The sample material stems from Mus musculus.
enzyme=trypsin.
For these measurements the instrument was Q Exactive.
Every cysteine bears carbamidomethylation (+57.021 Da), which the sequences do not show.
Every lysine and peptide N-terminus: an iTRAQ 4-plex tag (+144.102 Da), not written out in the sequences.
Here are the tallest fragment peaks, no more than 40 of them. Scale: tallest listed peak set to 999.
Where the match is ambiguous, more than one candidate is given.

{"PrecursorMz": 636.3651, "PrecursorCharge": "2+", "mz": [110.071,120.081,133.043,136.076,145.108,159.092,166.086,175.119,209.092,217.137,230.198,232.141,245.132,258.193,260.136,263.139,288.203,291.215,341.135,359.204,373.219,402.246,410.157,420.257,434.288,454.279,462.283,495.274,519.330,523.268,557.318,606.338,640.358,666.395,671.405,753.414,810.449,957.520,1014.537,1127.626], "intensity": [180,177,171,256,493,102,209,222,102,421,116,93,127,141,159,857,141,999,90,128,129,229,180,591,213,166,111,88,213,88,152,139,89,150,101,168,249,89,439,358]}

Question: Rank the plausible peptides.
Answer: IGFGSFVEK, confident, 98%

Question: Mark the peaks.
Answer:
291.22: y1
420.26: y2
519.33: y3
666.40: y4
810.45: y6
957.52: y7
1014.54: y8
258.19: b1
462.28: b3
606.34: b5
753.41: b6
402.25: y2-H2O
230.20: a1
434.29: a3
120.08: imm(F)
145.11: intact tag

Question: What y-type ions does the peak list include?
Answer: y1, y2, y3, y4, y6, y7 and y8.

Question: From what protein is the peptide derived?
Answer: Integrin beta-1 (Itgb1, P09055), residues 182 to 190; number of other genes with the same peptide: 1.